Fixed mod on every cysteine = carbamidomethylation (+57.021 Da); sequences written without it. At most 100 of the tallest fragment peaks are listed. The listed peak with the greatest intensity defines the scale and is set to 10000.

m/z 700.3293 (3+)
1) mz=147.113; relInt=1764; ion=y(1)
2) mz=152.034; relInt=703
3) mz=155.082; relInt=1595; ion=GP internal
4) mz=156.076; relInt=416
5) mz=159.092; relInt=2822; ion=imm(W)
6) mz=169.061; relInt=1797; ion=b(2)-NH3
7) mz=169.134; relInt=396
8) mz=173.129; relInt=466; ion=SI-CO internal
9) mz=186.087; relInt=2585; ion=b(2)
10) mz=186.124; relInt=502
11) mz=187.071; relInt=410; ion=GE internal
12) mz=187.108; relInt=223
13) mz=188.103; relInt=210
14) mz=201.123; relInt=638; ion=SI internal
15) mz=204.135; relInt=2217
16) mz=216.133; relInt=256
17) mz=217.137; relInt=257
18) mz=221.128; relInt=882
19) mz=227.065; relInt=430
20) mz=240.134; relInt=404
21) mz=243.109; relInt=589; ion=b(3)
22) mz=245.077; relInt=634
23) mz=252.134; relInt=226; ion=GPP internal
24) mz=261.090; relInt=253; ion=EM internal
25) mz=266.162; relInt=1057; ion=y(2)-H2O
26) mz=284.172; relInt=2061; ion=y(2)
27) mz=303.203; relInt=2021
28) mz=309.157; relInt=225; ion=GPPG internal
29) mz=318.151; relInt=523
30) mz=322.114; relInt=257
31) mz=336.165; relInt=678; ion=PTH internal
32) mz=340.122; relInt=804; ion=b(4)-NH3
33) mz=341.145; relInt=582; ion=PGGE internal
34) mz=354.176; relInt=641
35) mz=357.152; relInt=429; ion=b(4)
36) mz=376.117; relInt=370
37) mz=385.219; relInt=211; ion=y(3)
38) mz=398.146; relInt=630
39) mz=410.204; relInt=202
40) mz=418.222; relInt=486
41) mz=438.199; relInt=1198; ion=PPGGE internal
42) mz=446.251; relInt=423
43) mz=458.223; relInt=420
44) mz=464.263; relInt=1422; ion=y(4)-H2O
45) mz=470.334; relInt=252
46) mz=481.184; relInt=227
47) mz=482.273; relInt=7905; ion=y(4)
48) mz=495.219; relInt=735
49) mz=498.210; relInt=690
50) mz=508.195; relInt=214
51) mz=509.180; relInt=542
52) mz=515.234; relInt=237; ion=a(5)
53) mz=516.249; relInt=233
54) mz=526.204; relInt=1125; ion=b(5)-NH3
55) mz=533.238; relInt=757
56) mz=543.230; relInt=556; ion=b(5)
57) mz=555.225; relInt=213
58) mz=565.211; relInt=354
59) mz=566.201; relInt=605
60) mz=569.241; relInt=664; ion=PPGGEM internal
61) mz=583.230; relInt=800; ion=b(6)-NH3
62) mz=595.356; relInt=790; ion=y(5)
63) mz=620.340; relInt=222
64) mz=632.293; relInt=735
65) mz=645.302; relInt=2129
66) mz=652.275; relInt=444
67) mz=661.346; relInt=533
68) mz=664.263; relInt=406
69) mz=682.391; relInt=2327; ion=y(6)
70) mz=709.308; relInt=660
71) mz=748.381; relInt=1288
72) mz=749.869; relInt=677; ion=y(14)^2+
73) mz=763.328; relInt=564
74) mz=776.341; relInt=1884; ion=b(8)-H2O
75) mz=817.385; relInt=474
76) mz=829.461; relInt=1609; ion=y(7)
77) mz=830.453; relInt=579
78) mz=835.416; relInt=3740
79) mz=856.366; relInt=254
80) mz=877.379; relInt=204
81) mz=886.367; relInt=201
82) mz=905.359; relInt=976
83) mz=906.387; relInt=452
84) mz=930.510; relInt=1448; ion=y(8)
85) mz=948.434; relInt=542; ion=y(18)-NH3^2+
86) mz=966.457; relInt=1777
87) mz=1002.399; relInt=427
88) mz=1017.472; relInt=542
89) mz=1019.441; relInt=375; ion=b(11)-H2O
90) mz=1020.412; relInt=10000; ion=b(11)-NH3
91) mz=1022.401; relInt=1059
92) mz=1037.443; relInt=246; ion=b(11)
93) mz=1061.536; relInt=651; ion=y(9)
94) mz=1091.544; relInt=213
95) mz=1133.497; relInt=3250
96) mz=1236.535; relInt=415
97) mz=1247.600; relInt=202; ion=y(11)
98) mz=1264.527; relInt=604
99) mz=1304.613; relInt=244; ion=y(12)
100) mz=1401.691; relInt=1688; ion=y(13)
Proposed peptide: GQGNWGPPGGEMTFSIPTHK isolated at M+1
Confidence in the match: good
Monoisotopic mass: 2096.9738 Da
From protein: Far upstream element-binding protein 2 (KHSRP, Q92945)
Residues: 416-435
Neutral mass: 2097.966 Da (M+1 peak)
Stretches of unproven order: G1-Q2, G10-E11

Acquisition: The biological material was derived from Homo sapiens. Conditions of this sample: material: cell line; strain: OVCAR5. Enzyme used for proteolysis: trypsin. Fragmentation was carried out by HCD.